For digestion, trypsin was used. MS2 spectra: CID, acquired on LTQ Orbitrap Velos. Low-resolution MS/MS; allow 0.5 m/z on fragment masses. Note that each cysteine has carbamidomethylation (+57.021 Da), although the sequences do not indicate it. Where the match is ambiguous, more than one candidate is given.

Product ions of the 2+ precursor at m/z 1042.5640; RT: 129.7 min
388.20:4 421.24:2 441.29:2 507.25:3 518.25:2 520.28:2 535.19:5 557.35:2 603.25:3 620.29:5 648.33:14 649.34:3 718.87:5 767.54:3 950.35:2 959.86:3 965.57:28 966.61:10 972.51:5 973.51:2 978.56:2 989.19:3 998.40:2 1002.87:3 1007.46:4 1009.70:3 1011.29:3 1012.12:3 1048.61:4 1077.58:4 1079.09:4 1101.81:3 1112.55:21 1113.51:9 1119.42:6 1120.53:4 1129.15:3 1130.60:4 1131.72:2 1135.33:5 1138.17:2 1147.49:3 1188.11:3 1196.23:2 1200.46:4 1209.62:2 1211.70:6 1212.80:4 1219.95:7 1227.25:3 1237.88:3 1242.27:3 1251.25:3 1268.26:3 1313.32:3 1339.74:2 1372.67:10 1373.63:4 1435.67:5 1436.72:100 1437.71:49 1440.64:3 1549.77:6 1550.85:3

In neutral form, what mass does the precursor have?
The value is 2083.113 Da, the product of (m/z − 1.00728) and 2.

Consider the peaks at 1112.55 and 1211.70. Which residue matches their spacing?
Here the gap is 99.15, a match for valine (V) with its residue mass of 99.07.

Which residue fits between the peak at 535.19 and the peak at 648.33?
The interval measures 113.14 and matches leucine or isoleucine (L/I), residue mass 113.08.

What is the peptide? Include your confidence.
CVQFLPQVM(ox)PTFLNVIR(+6), almost certain, 99%

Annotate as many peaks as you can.
388.20	b3
518.25	b4-NH3
535.19	b4
603.25	y5-NH3
648.33	b5
649.34	b5+i
718.87	y12^2
767.54	y6
965.57	y8
966.61	y8+i
972.51	b8
973.51	b8+i
1112.55	y9
1113.51	y9+i
1119.42	b9
1120.53	b9+i
1211.70	y10
1212.80	y10+i
1339.74	y11
1436.72	y12
1437.71	y12+i

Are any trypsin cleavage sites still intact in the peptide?
No, none.

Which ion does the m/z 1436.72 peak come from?
m/z 1436.72: y12, the last 12 residues (PQVMPTFLNVIR), charge 1+.

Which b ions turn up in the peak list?
b3, b4, b5, b8 and b9.